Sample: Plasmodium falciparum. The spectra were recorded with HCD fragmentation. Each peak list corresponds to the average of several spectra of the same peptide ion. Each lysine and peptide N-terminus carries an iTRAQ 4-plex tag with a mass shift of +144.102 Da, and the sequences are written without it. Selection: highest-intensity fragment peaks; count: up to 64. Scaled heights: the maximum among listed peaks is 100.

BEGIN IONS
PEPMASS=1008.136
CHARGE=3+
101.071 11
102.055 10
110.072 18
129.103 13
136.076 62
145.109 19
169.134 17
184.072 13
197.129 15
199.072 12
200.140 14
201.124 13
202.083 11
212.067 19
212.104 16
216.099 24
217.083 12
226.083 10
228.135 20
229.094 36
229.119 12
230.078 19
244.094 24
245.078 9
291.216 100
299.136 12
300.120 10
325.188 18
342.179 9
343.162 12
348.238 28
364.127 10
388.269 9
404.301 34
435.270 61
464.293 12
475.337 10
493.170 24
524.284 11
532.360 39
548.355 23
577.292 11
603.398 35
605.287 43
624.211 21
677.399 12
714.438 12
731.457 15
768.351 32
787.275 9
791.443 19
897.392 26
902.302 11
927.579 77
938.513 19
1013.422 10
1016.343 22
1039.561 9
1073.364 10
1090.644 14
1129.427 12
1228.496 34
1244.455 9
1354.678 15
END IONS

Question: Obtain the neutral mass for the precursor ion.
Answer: The value is 3021.386 Da, the product of (m/z − 1.00728) and 3.

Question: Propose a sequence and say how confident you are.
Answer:
1. TNNMYEDTDINNVSNNTFNEISGK (very high, 99%)

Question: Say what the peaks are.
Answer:
291.216  y1
136.076  imm Y
435.270  y3
605.287  b4
1228.496  b9
768.351  b5
348.238  y2
897.392  b6
548.355  y4
791.443  y6
938.513  y7
145.109  tag ion
1354.678  y11
677.399  y5
343.162  internal DIN
577.292  a4
102.055  imm E
1039.561  y8
342.179  internal INN